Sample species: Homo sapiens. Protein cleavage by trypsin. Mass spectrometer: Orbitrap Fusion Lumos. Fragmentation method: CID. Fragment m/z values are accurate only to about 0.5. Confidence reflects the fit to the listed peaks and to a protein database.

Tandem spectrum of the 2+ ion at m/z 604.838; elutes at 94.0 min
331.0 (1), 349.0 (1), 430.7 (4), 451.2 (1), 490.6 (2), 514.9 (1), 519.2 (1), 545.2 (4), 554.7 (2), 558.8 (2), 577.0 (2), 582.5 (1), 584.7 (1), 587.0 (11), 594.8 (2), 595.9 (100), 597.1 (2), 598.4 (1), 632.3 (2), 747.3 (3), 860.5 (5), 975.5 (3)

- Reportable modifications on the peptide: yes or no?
  Yes, the following: a TMTpro tag on the N-terminus.

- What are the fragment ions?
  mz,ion
349.0,y3
577.0,y5
595.9,prec-H2O^2+
632.3,b3
747.3,b4
860.5,b5
975.5,b6

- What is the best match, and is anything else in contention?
  [TMTpro]-TLLDIDNT
Confidence: firm
Also possible: -

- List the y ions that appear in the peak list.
  y3 and y5.

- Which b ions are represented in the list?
  b3, b4, b5 and b6.